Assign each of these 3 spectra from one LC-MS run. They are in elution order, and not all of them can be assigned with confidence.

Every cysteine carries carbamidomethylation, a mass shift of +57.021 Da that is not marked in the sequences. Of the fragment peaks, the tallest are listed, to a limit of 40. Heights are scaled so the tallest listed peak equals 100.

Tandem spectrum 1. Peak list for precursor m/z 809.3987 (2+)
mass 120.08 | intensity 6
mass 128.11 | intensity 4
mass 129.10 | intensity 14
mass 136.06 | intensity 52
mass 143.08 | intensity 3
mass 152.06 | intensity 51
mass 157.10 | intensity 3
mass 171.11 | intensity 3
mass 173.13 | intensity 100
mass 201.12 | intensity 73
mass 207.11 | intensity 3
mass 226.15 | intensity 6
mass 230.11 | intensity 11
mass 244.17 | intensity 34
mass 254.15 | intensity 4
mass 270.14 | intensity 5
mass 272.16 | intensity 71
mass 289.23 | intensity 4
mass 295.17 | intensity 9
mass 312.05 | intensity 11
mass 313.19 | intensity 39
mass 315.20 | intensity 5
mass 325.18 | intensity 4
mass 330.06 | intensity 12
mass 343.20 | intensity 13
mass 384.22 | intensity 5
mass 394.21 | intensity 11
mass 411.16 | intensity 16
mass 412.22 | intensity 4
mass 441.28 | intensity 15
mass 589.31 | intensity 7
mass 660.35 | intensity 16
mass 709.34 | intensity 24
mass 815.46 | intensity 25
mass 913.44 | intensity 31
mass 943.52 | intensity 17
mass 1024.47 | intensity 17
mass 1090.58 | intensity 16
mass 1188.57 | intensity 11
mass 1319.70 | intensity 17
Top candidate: TVAASFQSTSVKS[Phospho]PK
Chance of being right: 99%
Calculated mass: 1616.7811 Da | Precursor error: +1.1 ppm | Share of listed intensity explained: 78% | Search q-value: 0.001 | Taxon: Homo sapiens
Peaks accounted for:
173.13	a2
201.12	b2
272.16	b3
313.19	y3-H3PO4
244.17	y2
913.44	y8
815.46	y8-H3PO4
709.34	y13++
1319.70	y13-H3PO4
1024.47	y9-NH3
943.52	y9-H3PO4
411.16	y3
660.35	y13-H3PO4++
1090.58	y10-H3PO4
441.28	y4-H3PO4
129.10	y1-H2O
343.20	b4
230.11	internal AAS
1188.57	y10
589.31	y11-H3PO4++
120.08	imm. F
226.15	y2-H2O
315.20	a4
325.18	b4-H2O
254.15	b3-H2O
412.22	b5-H2O
171.11	internal VA
143.08	internal AA

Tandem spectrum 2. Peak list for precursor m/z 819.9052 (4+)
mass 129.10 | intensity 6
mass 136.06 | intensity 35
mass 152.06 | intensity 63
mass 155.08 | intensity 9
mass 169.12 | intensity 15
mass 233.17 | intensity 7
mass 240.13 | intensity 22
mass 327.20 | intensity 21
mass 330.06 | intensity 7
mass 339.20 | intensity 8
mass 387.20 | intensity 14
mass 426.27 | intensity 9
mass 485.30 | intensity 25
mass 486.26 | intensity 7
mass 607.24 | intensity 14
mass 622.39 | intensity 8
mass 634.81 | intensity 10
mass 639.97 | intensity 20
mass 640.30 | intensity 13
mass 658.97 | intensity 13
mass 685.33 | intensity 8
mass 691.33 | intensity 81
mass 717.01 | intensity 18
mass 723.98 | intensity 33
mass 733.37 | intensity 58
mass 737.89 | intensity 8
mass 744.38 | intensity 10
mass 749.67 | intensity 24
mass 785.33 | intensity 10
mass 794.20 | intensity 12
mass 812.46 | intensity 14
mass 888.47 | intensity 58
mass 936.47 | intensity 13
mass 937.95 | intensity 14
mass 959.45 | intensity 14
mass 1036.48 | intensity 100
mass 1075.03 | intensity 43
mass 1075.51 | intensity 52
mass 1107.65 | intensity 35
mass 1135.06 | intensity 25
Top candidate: VPAAFPTKVPVPGPGS[Phospho]GGN[Deamidated]GPEREGPEEPGLAK
Chance of being right: 60%
Peaks accounted for:
1036.48	y22-H3PO4++
733.37	y14++
1107.65	b11
723.98	y22+++
485.30	y5
240.13	internal PAA
327.20	internal PTK
812.46	b8
959.45	y20-H3PO4++
387.20	internal PAAF
426.27	internal PTKV
339.20	b4
622.39	internal PTKVPV
486.26	b5
129.10	y1-H2O

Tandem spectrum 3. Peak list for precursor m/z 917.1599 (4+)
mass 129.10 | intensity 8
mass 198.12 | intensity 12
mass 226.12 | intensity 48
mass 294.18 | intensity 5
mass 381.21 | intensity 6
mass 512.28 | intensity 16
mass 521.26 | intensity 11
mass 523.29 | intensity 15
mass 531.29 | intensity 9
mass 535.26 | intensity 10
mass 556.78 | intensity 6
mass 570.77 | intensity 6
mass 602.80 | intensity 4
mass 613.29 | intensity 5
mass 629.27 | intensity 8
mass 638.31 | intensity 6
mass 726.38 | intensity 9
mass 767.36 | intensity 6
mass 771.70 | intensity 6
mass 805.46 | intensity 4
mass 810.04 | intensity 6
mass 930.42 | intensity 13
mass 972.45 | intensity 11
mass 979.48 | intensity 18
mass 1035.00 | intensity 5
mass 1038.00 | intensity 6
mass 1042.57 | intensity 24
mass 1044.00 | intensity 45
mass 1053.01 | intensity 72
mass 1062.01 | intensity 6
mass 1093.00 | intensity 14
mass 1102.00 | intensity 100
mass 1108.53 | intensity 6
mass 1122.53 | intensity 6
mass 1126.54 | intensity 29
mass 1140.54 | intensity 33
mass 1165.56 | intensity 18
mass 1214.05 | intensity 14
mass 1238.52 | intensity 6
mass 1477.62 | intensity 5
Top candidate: AKTQT[Phospho]PPVS[Phospho]PAPQPTEERLPSS[Phospho]PVYEDAASFK
Chance of being right: 65%
Other candidates: AKTQT[Phospho]PPVS[Phospho]PAPQPTEERLPS[Phospho]SPVYEDAASFK (15%); AKT[Phospho]QTPPVS[Phospho]PAPQPTEERLPSS[Phospho]PVYEDAASFK (10%)
Taxon: Homo sapiens
Peaks accounted for (first sequence):
1102.00	y19++
1053.01	y19-H3PO4++
226.12	internal PQ
1140.54	b11-H3PO4
1126.54	y10
1165.56	y21-H3PO4++
512.28	b5-H3PO4
523.29	y5
1093.00	y19-H2O++
930.42	y8
198.12	internal PQ-CO
972.45	b9-H3PO4
535.26	b10-H3PO4++
726.38	internal PTEERL
129.10	y1-H2O
629.27	internal PPVS[Phospho]PA
1238.52	b11
381.21	y3
1108.53	y10-H2O
570.77	b11-H3PO4++
767.36	y7
810.04	y21+++
638.31	y6
1477.62	y13
294.18	y2
613.29	internal PTEER

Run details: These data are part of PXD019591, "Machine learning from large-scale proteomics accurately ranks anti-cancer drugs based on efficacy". Derived from Homo sapiens. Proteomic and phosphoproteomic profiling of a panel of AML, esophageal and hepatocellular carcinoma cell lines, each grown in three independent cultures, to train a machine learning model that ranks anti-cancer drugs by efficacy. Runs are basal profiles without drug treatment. The sample: material: cancer cell line. The protease here was trypsin. Measured on Q Exactive Plus.